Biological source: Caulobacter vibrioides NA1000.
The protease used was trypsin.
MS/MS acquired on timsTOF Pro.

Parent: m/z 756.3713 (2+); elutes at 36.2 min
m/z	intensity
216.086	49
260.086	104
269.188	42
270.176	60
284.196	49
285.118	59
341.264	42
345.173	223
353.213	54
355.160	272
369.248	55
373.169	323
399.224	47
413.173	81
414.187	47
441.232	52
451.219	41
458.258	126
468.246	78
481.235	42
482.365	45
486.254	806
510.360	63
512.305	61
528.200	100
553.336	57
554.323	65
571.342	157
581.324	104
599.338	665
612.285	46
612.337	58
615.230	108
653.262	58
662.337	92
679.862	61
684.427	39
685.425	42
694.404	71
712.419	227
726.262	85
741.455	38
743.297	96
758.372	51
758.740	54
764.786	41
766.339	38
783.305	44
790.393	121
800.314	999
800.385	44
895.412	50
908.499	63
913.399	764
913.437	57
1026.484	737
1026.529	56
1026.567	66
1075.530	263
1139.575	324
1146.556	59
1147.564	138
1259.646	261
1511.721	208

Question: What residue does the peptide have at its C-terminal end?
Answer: Glutamate, written E.

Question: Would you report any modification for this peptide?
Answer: No reportable modification.

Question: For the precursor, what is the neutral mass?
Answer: 1510.728 Da, which is the difference m/z − 1.00728 multiplied by 2.

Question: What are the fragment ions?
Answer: 285.12 -> y2 +HE, 413.17 -> y3 +Q, 528.20 -> y4 +D, 615.23 -> y5 +S, 743.30 -> y6 +Q, 800.31 -> y7 +G, 913.40 -> y8 +I, 1026.48 -> y9 +I, 1139.58 -> y10 +L, 260.09 -> b3 +SDG, 373.17 -> b4 +L, 486.25 -> b5 +L, 599.34 -> b6 +I, 712.42 -> b7 +I, 726.26 -> y6-17, 355.16 -> b4-18, 468.25 -> b5-18, 581.32 -> b6-18, 694.40 -> b7-18, 345.17 -> a4, 458.26 -> a5, 571.34 -> a6, 684.43 -> a7, 1511.72 -> p, 284.20 -> GLL internal, 399.22 -> DGLL internal

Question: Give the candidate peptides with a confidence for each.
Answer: SDGLLIIGQSDQHE
Confidence in the match: 99%
Next best: nothing close

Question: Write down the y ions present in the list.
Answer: y2, y3, y4, y5, y6, y7, y8, y9 and y10.

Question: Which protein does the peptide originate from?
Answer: LacI-family transcriptional regulator SucR (CCNA_01195, A0A0H3C7J3), residues 132 to 145.